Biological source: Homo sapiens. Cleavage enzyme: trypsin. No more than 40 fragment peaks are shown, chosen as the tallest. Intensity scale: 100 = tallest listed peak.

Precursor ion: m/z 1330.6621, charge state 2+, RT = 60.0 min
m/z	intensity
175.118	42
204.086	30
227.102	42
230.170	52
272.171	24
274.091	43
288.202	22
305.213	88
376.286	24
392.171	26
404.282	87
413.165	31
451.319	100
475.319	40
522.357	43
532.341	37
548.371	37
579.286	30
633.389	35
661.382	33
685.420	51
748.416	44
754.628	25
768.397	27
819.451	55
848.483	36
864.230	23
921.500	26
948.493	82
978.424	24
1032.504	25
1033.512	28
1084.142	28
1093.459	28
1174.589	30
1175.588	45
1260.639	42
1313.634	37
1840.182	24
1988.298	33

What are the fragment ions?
{"y1": 451.319, "y2": 522.357, "y3": 685.420, "y4": 848.483, "y8": 1260.639, "b1": 404.282, "b2": 475.319, "b3": 532.341, "b4": 661.382, "b5": 748.416, "b6": 819.451, "b7": 948.493, "b9": 1174.589, "a1": 376.286, "a4": 633.389, "int EP": 227.102, "int PEAD": 413.165, "intact tag": 305.213}

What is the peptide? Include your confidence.
(+304.21)-VAGESAEPEPEPEADYYAK(+304.21), probability 99%

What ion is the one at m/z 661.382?
What appears at m/z 661.382 is b4, namely the first 4 residues (VAGE), charge 1+.